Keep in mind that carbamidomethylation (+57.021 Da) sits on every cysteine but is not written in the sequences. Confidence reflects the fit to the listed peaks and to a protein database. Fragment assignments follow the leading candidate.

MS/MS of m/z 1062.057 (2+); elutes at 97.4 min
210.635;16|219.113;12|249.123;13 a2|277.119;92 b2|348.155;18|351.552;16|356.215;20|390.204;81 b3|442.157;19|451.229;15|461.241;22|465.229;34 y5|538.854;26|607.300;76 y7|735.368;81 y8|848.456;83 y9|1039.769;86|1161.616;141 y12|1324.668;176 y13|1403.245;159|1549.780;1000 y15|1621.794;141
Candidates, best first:
* FELLAPQYAELLQAASSGSK	very likely, 90%
Modifications: none; Chemical formula: C96H151N23O31; Explained intensity: 76%; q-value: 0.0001; Precursor neutral mass: 2122.099 Da; Order not shown by the fragments: F1-E2, L4-A5, P6-Q7, A9-L11, S16-K20

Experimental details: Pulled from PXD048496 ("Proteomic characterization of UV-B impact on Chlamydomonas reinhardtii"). organism=Chlamydomonas reinhardtii. The sample: material: cells, membrane-enriched pellet; treatment: UV-B; time: 16 h; medium: High Salt Medium. Cleavage enzyme: trypsin. The spectra were recorded on Q Exactive HF.